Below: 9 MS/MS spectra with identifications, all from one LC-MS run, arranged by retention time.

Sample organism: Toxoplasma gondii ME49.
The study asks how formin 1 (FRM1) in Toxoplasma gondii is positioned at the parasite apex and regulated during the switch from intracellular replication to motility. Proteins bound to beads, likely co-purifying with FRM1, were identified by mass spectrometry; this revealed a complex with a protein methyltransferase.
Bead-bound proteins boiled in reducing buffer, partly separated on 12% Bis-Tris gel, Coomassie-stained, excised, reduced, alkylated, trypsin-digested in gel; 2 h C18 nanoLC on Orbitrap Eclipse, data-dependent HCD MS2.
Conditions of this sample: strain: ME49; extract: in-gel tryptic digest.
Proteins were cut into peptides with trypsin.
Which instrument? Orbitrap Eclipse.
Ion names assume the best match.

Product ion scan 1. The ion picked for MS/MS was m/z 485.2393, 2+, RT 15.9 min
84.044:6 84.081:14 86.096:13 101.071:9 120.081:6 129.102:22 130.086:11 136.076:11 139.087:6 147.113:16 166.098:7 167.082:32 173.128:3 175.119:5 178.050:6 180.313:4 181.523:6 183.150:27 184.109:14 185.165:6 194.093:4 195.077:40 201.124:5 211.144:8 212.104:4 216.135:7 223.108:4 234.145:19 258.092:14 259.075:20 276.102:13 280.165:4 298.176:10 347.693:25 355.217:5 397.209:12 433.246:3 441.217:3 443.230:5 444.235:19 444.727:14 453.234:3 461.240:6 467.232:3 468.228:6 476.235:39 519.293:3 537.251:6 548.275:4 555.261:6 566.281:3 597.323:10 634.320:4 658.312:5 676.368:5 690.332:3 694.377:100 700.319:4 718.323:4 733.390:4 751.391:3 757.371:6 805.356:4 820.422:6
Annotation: 147.113: y1 | 234.145: y2 | 397.209: y3 | 597.323: y5 | 694.377: y6 | 347.693: y6 2+ | 276.102: b2 | 129.102: y1-H2O | 130.086: y1-NH3 | 216.135: y2-H2O | 676.368: y6-H2O | 212.104: b2-CH4SO | 258.092: b2-H2O | 259.075: b2-NH3 | 468.228: b4-H2O | 555.261: b5-H2O | 718.323: b6-H2O | 805.356: b7-H2O | 101.071: a1 | 476.235: precursor-H2O 2+ | 173.128: int. IS-CO | 183.150: int. PI-CO | 201.124: int. IS | 211.144: int. PI | 280.165: int. PIS-H2O | 298.176: int. PIS | 461.240: int. PISY | 548.275: int. PISYS | 84.044: imm. Q-NH3 | 84.081: imm. K-NH3 | 86.096: imm. L/I | 136.076: imm. Y
Peptide: QM[Oxidation]PISYSK (very high, 99%)
PTMs: oxidation on M2 | Calculated monoisotopic mass: 968.4637 Da | Precursor mass error: +0.3 ppm | Share of listed intensity explained: 65% | Taxon: Toxoplasma gondii | Stretches of unproven order: Q1-M2, I4-S5

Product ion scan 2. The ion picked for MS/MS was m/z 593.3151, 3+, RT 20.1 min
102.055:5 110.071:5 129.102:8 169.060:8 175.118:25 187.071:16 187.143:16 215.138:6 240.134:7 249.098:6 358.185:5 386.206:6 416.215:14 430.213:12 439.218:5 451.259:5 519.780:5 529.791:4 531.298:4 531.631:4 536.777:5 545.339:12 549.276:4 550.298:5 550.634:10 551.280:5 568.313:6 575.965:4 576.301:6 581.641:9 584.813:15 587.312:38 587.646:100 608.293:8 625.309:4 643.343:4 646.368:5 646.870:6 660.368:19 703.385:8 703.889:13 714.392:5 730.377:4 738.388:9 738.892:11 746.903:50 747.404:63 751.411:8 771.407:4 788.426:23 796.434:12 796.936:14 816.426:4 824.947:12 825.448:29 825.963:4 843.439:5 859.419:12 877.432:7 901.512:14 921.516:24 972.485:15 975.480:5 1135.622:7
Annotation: 175.118: y1 | 545.339: y4 | 660.368: y5 | 788.426: y6 | 901.512: y7 | 451.259: y7 2+ | 519.780: y8 2+ | 1135.622: y9 | 568.313: y9 2+ | 646.368: y10 2+ | 703.385: y11 2+ | 746.903: y12 2+ | 796.434: y13 2+ | 824.947: y14 2+ | 550.298: y14 3+ | 187.071: b2 | 877.432: b8 | 439.218: b8 2+ | 643.343: y5-NH3 | 771.407: y6-NH3 | 386.206: y6-NH3 2+ | 738.388: y12-NH3 2+ | 816.426: y14-NH3 2+ | 169.060: b2-H2O | 625.309: b6-H2O | 859.419: b8-H2O | 430.213: b8-H2O 2+ | 551.280: b10-NH3 2+ | 608.293: b11-H2O 2+ | 102.055: a1 | 587.312: precursor-H2O 3+ | 587.646: precursor-NH3 3+ | 358.185: int. SNR | 110.071: imm. H | 550.634: y14 3+ isotope | 646.870: y10 2+ isotope | 703.889: y11 2+ isotope | 738.892: y12-NH3 2+ isotope | 747.404: y12 2+ isotope | 796.936: y13 2+ isotope
Peptide: EGVSNRPHLQDELKR (very high, 99%)
PTMs: none | Calculated monoisotopic mass: 1776.9231 Da | Precursor mass error: +0.2 ppm | Share of listed intensity explained: 73% | Taxon: Toxoplasma gondii | Stretches of unproven order: E12-K14

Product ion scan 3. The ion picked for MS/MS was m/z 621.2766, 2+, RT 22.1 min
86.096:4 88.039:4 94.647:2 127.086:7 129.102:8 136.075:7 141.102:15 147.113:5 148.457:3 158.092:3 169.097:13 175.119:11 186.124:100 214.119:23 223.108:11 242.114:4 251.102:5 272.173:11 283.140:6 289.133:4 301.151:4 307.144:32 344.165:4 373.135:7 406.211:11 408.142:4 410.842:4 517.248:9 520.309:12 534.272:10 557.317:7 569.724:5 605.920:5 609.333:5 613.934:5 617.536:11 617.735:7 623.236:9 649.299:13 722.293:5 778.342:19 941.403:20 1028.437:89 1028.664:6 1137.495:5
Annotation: 147.113: y1 | 307.144: y2 | 406.211: y3 | 534.272: y4 | 649.299: y5 | 778.342: y6 | 941.403: y7 | 1028.437: y8 | 214.119: b2 | 301.151: b3 | 129.102: y1-H2O | 289.133: y2-H2O | 517.248: y4-NH3 | 283.140: b3-H2O | 186.124: a2 | 223.108: int. SY-CO | 251.102: int. SY | 373.135: int. EDQ | 408.142: int. YED | 88.039: imm. D | 136.075: imm. Y
Peptide: NVSYEDQVC[Carbamidomethyl]K (very high, 99%)
PTMs: carbamidomethylation on C9 | Calculated monoisotopic mass: 1240.5394 Da | Precursor mass error: -0.6 ppm | Share of listed intensity explained: 70% | Taxon: Toxoplasma gondii | Stretches of unproven order: N1-V2

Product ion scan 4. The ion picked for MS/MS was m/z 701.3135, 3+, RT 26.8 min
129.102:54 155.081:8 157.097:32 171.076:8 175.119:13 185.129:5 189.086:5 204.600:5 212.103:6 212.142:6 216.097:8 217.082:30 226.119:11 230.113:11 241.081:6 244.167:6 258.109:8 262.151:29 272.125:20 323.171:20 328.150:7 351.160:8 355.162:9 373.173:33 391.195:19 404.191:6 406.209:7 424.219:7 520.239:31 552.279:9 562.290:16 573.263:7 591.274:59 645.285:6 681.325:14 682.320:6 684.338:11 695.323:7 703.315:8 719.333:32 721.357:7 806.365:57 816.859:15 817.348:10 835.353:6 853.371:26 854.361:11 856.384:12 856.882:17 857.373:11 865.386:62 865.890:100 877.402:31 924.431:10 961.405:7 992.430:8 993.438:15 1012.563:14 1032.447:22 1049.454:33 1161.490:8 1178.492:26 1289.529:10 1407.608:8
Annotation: 175.119: y1 | 262.151: y2 | 391.195: y3 | 520.239: y4 | 591.274: y5 | 719.333: y6 | 806.365: y7 | 877.402: y8 | 992.430: y9 | 1049.454: y10 | 1178.492: y11 | 1407.608: y13 | 816.859: y15 2+ | 865.386: y16 2+ | 157.097: b2 | 272.125: b3 | 373.173: b4 | 573.263: y5-H2O | 1289.529: y12-NH3 | 856.384: y16-H2O 2+ | 355.162: b4-H2O | 129.102: a2 | 189.086: int. DT-CO | 212.103: int. QT-H2O | 216.097: int. SQ | 217.082: int. DT | 226.119: int. PQ | 230.113: int. QT | 258.109: int. QE | 323.171: int. PPQ | 424.219: int. TPPQ | 552.279: int. PPQTQ | 681.325: int. PPQTQE | 856.882: y16-H2O 2+ isotope | 865.890: y16 2+ isotope
Peptide: GVDTPPQTQEGDASQAEESR (very high, 99%)
PTMs: none | Calculated monoisotopic mass: 2100.9196 Da | Precursor mass error: -0.4 ppm | Share of listed intensity explained: 76% | Taxon: Toxoplasma gondii | Stretches of unproven order: G1-V2, P6-Q7, T8-Q9

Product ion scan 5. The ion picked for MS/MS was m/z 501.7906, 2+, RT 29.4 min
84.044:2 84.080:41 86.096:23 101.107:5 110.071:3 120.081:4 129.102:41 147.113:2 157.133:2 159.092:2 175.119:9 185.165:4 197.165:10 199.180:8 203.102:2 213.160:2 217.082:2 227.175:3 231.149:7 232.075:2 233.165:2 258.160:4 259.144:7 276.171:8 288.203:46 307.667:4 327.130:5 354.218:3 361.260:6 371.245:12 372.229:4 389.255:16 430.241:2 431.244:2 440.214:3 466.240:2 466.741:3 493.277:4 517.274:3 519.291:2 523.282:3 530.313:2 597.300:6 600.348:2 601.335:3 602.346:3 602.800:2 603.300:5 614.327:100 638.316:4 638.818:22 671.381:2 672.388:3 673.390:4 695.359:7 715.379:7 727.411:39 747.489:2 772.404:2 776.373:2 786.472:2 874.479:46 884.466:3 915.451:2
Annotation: 175.119: y1 | 288.203: y2 | 517.274: y4 | 614.327: y5 | 307.667: y5 2+ | 727.411: y6 | 874.479: y7 | 276.171: b2 | 389.255: b3 | 600.348: b5 | 715.379: b6 | 597.300: y5-NH3 | 258.160: b2-H2O | 371.245: b3-H2O | 372.229: b3-NH3 | 101.107: a1 | 361.260: a3 | 493.277: precursor-NH3 2+ | 327.130: int. PND | 440.214: int. IPND | 84.080: imm. K-NH3 | 86.096: imm. L/I | 120.081: imm. F
Peptide: KFIPNDLR (very high, 99%)
PTMs: none | Calculated monoisotopic mass: 1001.5658 Da | Precursor mass error: +0.8 ppm | Share of listed intensity explained: 68% | Taxon: Toxoplasma gondii | Stretches of unproven order: none

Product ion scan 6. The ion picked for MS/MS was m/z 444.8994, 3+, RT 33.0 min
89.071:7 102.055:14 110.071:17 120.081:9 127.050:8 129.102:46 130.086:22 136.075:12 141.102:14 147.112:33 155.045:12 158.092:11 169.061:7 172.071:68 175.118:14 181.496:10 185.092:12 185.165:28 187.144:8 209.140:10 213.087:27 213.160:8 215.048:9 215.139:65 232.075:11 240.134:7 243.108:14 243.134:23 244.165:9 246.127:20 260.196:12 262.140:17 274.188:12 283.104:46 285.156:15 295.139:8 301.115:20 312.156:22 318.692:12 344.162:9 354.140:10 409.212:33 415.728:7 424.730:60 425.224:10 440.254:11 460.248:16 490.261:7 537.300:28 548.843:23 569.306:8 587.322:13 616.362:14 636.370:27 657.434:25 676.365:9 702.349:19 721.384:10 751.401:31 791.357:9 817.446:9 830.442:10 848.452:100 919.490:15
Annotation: 147.112: y1 | 262.140: y2 | 409.212: y3 | 537.300: y4 | 636.370: y5 | 318.692: y5 2+ | 751.401: y6 | 848.452: y7 | 424.730: y7 2+ | 919.490: y8 | 460.248: y8 2+ | 243.134: b2 | 129.102: y1-H2O | 130.086: y1-NH3 | 830.442: y7-H2O | 415.728: y7-H2O 2+ | 215.139: a2 | 172.071: int. GN | 185.092: int. PD-CO | 213.087: int. PD | 243.108: int. GNA | 283.104: int. EGN-H2O | 301.115: int. EGN | 312.156: int. PDV | 587.322: int. PDVKF | 702.349: int. PDVKFD | 102.055: imm. E | 120.081: imm. F
Peptide: LEGNAPDVKFDK (very high, 99%)
PTMs: none | Calculated monoisotopic mass: 1331.6721 Da | Precursor mass error: +3.2 ppm | Share of listed intensity explained: 66% | Taxon: Toxoplasma gondii | Stretches of unproven order: L1-E2, G3-N4

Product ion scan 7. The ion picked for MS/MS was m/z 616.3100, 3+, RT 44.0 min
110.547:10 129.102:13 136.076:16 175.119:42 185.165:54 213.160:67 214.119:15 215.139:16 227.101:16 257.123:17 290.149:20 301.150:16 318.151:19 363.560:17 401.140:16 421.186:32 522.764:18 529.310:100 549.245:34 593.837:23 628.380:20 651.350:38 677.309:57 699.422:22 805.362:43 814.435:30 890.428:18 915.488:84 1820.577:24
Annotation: 175.119: y1 | 290.149: y2 | 421.186: y3 | 549.245: y4 | 677.309: y5 | 805.362: y6 | 213.160: b2 | 185.165: a2 | 301.150: int. VNS
Peptide: LVVNSLSSNQQQQMDR (high, 90%)
PTMs: none | Calculated monoisotopic mass: 1845.9003 Da | Precursor mass error: +4.3 ppm | Share of listed intensity explained: 41% | Taxon: Toxoplasma gondii | Stretches of unproven order: L1-V2, V3-Q10

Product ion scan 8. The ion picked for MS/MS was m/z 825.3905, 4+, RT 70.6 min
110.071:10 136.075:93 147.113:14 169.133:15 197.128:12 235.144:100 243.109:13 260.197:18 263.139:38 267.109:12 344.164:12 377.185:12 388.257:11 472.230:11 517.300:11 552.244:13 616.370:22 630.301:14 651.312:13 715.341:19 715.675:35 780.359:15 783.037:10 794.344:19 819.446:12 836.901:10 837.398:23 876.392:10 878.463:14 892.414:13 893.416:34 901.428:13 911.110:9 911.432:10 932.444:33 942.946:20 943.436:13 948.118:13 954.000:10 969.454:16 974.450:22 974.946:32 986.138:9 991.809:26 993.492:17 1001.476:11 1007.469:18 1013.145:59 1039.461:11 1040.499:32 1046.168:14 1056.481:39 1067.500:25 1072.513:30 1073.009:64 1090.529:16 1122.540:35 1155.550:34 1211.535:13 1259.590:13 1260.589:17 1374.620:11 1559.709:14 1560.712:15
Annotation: 147.113: y1 | 260.197: y2 | 388.257: y3 | 517.300: y4 | 616.370: y5 | 878.463: y7 | 993.492: y8 | 1122.540: y9 | 1259.590: y10 | 630.301: y10 2+ | 1374.620: y11 | 1559.709: y13 | 780.359: y13 2+ | 836.901: y14 2+ | 974.450: y16 2+ | 1072.513: y18 2+ | 715.341: y18 3+ | 263.139: b2 | 377.185: b3 | 1056.481: b9 | 1155.550: b10 | 892.414: y15-NH3 2+ | 1039.461: b9-NH3 | 235.144: a2 | 169.133: int. VP-CO | 197.128: int. VP | 243.109: int. NQ | 267.109: int. EH | 344.164: int. PVM[Oxidation] | 110.071: imm. H | 136.075: imm. Y | 715.675: y18 3+ isotope | 974.946: y16 2+ isotope | 1073.009: y18 2+ isotope | 1260.589: y10 isotope | 1560.712: y13 isotope
Peptide: VYNQGVEHEVPVM[Oxidation]QINADHEDFDVEQIK (very high, 99%)
PTMs: oxidation on M13 | Calculated monoisotopic mass: 3297.5248 Da | Precursor mass error: +2.4 ppm | Share of listed intensity explained: 63% | Taxon: Toxoplasma gondii | Stretches of unproven order: V1-Y2, Q4-E9, P11-V12, M13-Q14, N16-A17, F22-D23

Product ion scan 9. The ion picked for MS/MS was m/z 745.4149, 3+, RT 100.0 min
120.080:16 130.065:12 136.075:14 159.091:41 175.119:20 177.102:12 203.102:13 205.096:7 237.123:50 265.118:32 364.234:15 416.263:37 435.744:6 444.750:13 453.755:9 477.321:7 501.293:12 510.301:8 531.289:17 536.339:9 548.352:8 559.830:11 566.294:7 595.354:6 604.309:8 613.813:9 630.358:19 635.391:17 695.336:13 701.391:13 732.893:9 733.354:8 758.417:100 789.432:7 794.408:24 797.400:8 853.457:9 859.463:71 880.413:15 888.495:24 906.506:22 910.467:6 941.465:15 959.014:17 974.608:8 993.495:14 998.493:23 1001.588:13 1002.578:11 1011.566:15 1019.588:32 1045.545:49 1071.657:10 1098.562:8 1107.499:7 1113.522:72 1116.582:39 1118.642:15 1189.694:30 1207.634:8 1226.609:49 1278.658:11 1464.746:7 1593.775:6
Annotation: 175.119: y1 | 416.263: y4 | 531.289: y5 | 630.358: y6 | 701.391: y7 | 758.417: y8 | 859.463: y9 | 1045.545: y10 | 1116.582: y11 | 364.234: b3 | 477.321: b4 | 548.352: b5 | 635.391: b6 | 906.506: b9 | 453.755: b9 2+ | 1019.588: b10 | 510.301: b10 2+ | 559.830: b11 2+ | 1189.694: b12 | 595.354: b12 2+ | 1098.562: y11-H2O | 888.495: b9-H2O | 444.750: b9-H2O 2+ | 1001.588: b10-H2O | 501.293: b10-H2O 2+ | 159.091: imm. W
Peptide: LLHLASPSSLVAWTGAVDGAIR (very high, 99%)
PTMs: none | Calculated monoisotopic mass: 2233.2219 Da | Precursor mass error: +0.4 ppm | Share of listed intensity explained: 52% | Taxon: Toxoplasma gondii | Stretches of unproven order: L1-H3, P7-S9, G19-I21